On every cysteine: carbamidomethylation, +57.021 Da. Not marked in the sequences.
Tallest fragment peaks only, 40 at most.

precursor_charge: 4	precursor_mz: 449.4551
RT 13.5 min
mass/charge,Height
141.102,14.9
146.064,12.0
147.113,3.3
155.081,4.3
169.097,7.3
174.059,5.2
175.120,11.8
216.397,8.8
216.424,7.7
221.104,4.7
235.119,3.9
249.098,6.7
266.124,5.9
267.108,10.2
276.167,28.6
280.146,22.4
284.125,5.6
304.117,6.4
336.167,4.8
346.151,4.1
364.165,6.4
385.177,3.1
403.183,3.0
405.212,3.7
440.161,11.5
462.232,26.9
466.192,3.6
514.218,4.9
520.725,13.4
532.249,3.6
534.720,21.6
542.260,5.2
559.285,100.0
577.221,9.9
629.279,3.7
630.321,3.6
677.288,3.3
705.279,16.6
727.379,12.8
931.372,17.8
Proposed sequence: (ac)-MEHHQPEHPAPGETR 99%
Calculated monoisotopic mass: 1793.7904 Da
Error: +0.5 ppm
Species: Bos taurus
Neutral mass: 1793.791 Da
Order not shown by the fragments: E2-H3, P6-E7
Matched peaks:
* 141.102 = int. PA-CO
* 146.064 = a1
* 155.081 = int. PG
* 169.097 = int. PA
* 174.059 = b1
* 175.120 = y1
* 235.119 = int. HP
* 249.098 = int. EH-H2O
* 266.124 = int. HQ
* 267.108 = int. EH
* 276.167 = y2
* 280.146 = y5²⁺
* 284.125 = int. PGE
* 346.151 = int. PEH-H2O
* 364.165 = int. PEH
* 403.183 = int. HHQ
* 405.212 = y3
* 440.161 = b3
* 462.232 = y4
* 466.192 = b7²⁺
* 532.249 = int. PEHPA
* 534.720 = b8²⁺
* 542.260 = y5-NH3
* 559.285 = y5
* 577.221 = b4
* 630.321 = y6
* 677.288 = a5
* 705.279 = b5
* 727.379 = y7
* 931.372 = b7

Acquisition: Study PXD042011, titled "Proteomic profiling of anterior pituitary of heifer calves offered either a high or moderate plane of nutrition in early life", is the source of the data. The sample was sourced from Bos taurus. Sample details: material: anterior pituitary; treatment: high plane of nutrition; time: 21 weeks of age. The digest was prepared with trypsin. Tandem mass spectra were obtained on Q Exactive HF by means of HCD fragmentation.